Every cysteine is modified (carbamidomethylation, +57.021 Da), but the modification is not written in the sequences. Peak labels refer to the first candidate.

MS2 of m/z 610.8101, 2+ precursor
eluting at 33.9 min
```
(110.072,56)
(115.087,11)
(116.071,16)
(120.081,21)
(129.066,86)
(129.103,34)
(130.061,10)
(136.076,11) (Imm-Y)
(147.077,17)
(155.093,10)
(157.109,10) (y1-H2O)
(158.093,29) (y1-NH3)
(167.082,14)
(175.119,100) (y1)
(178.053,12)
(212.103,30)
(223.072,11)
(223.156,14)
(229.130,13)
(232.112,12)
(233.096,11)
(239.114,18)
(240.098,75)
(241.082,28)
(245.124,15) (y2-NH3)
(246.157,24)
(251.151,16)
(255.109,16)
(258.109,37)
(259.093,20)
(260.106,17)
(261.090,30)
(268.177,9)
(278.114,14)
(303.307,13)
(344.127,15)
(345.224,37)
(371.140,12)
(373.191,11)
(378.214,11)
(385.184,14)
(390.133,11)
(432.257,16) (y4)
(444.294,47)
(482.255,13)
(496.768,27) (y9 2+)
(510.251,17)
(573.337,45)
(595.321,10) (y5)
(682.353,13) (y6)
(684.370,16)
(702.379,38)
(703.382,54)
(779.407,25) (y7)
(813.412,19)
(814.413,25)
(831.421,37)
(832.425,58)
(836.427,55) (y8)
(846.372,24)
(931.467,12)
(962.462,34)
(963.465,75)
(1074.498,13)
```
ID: (carb)-ANRGPSYGLSR
How sure: 85%
Elemental formula: C50H81N19O17 | Theoretical neutral mass: 1219.6058 Da | Mass error: -0.1 ppm | Backbone bonds with an ion: 7 of 10 | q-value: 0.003 | Residues whose order the peaks leave open: A1-N2, G8-S10

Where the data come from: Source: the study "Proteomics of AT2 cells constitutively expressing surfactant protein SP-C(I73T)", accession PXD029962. The sample was sourced from Mus musculus. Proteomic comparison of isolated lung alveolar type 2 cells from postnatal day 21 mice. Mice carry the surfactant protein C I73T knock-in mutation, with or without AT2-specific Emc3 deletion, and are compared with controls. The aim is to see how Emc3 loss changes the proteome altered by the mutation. Recorded for this sample: strain: C57BL/6J; material: isolated lung alveolar type 2 cells; genotype: Sftpc I73T knock-in with Emc3 deletion in AT2 cells (I73T/CreERT;Emc3 flox/flox). The protease here was trypsin. Acquired on Q Exactive HF with HCD.